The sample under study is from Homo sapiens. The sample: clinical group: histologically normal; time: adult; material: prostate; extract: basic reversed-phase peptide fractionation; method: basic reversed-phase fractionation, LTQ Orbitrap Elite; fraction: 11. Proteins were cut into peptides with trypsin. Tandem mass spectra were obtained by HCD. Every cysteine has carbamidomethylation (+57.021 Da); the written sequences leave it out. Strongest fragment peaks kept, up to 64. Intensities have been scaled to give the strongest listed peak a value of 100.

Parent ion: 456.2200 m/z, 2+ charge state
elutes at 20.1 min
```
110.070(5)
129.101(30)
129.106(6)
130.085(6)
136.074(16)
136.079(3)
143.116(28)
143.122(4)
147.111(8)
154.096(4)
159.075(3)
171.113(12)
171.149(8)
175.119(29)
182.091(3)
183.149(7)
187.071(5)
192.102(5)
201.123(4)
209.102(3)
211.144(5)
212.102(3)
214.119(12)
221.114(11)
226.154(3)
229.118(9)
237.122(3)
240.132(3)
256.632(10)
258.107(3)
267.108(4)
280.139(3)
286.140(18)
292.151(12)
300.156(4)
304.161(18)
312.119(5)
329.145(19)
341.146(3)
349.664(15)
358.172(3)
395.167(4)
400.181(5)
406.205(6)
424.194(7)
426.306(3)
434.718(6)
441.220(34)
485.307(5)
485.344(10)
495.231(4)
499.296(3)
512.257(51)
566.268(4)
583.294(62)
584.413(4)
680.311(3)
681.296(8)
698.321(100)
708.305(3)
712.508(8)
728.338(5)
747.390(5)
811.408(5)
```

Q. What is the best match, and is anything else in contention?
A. (+43.01)-GLDAAHER
Probability correct: 99%

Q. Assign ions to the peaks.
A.
mz,ion
110.070,imm(H)
159.075,int(DA-CO)
175.119,y(1)
187.071,int(DA)
201.123,int(LD-CO)
209.102,int(AH)
214.119,b(2)
229.118,int(LD)
256.632,y(4)^2+
258.107,int(DAA)
267.108,int(HE)
280.139,int(AAH)
292.151,y(5)^2+
300.156,int(LDA)
304.161,y(2)
329.145,b(3)
349.664,y(6)^2+
395.167,int(DAAH)
400.181,b(4)
406.205,y(7)^2+
424.194,y(3)-NH3
441.220,y(3)
495.231,y(4)-NH3
512.257,y(4)
566.268,y(5)-NH3
583.294,y(5)
680.311,y(6)-H2O
681.296,y(6)-NH3
698.321,y(6)
811.408,y(7)

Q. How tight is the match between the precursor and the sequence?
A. Taking 456.2201 as the calculated m/z, the error equals -0.3 ppm.